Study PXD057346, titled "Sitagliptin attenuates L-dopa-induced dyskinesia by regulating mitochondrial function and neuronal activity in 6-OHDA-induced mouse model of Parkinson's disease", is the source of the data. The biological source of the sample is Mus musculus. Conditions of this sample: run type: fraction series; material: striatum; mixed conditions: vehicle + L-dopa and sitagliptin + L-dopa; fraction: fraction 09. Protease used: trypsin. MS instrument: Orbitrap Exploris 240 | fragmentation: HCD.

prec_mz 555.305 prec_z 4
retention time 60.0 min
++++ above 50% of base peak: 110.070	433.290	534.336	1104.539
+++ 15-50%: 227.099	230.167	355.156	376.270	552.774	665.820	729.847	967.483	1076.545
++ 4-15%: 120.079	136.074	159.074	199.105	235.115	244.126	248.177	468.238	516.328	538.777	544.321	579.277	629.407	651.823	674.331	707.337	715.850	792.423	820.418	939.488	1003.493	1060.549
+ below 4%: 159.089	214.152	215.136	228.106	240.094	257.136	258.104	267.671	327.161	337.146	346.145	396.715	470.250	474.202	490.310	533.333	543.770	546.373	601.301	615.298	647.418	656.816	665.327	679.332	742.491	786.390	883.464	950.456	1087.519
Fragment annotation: 376.270 -> y1, 433.290 -> y2, 534.336 -> y3, 267.671 -> y3²⁺, 647.418 -> y4, 159.074 -> b2, 579.277 -> b5, 707.337 -> b6, 820.418 -> b7, 967.483 -> b8, 1104.539 -> b9, 552.774 -> b9²⁺, 601.301 -> b10²⁺, 665.820 -> b11²⁺, 729.847 -> b12²⁺, 786.390 -> b13²⁺, 516.328 -> y3-H2O, 629.407 -> y4-H2O, 742.491 -> y5-H2O, 950.456 -> b8-NH3, 1087.519 -> b9-NH3, 543.770 -> b9-H2O²⁺, 656.816 -> b11-H2O²⁺, 792.423 -> a7, 939.488 -> a8, 1076.545 -> a9, 199.105 -> internal PE-CO, 215.136 -> internal IT, 227.099 -> internal PE, 235.115 -> internal HP, 240.094 -> internal EQ-H2O, 258.104 -> internal EQ, 337.146 -> internal PEQ-H2O, 355.156 -> internal PEQ, 468.238 -> internal PEQL, 110.070 -> Imm-H, 120.079 -> Imm-F, 136.074 -> Imm-Y, 230.167 -> whole tag
Putative peptide: TGTYRQLFHPEQLITGK[TMT6plex] (almost certain, 99%)
Modified residues: a TMT 6/10/11-plex tag on K17 | Bond coverage: 13 of 16 | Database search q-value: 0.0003